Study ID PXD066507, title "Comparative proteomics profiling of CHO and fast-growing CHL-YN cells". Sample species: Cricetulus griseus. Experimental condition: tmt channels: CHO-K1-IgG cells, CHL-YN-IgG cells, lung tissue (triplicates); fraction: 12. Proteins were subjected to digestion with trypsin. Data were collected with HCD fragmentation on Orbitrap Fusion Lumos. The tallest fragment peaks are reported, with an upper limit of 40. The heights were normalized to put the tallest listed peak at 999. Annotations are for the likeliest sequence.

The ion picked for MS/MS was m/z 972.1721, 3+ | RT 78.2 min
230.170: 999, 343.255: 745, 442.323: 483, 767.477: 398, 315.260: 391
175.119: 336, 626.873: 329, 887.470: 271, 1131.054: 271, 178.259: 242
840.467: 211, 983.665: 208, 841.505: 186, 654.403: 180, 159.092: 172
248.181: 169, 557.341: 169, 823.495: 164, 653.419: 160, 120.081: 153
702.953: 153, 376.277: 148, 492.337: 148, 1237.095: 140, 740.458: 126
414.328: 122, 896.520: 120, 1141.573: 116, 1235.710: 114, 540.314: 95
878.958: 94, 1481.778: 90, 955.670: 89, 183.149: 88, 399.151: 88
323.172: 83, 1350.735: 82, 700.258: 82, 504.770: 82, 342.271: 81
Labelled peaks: 120.08 (imm. F); 159.09 (imm. W); 175.12 (y1+); 230.17 (intact tag); 315.26 (a1+); 343.26 (b1+); 399.15 (internal PDGE); 414.33 (a2+); 442.32 (b2+); 540.31 (y5-NH3+); 557.34 (y5+); 626.87 (y11++); 654.40 (b4+); 700.26 (internal PDGEWD); 767.48 (y7+); 840.47 (b6+); 878.96 (y15-NH3++); 887.47 (y15++); 896.52 (y8+); 1131.05 (y19++); 1141.57 (b8+); 1235.71 (y11-NH3+); 1237.10 (y21++); 1350.74 (y12-NH3+); 1481.78 (y13-NH3+)
Possible sequences:
  [+229.1629]-IVPDGEWDQFMDSLREPLPATLR	good
Mods: a TMT 6/10/11-plex tag on the N-terminus | Elemental formula: C128[13C]4H205N32[15N]O39S | Calculated mass: 2913.4898 Da | Error: +1.6 ppm | Backbone bonds with an ion: 10 of 22 | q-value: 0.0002 | Source protein: tRNA (cytosine(34)-C(5))-methyltransferase (Nsun2, A0A9J7FFD8) | Position in protein: 55-77 | Precursor neutral mass: 2913.494 Da | Stretches of unproven order: P3-D4, G5-E6, W7-D8, Q9-D12, S13-R15, P17-L18, P19-L22